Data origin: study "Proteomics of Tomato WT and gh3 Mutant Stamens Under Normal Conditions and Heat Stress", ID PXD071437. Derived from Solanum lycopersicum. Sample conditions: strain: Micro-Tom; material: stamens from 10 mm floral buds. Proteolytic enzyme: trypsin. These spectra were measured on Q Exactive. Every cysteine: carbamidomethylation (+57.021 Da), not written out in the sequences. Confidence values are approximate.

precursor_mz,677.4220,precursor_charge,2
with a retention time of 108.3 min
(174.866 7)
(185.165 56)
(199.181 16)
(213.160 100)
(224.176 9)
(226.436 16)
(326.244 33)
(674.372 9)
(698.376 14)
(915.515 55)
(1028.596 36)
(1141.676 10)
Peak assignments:
213.160  b2
185.165  a2
915.515  y9
1028.596  y10
326.244  b3
1141.676  y11
674.372  y6
Sequences that fit:
- LVIIGAIDDLLAK [0.90]
Modified residues: none; Elemental formula: C63H112N14O18; Share of listed intensity explained: 83%; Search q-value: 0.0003; Protein match: 3-ketoacyl-CoA synthase (LOC101262214, A0A3Q7GF03); Organism: Solanum lycopersicum; Measured neutral mass: 1352.829 Da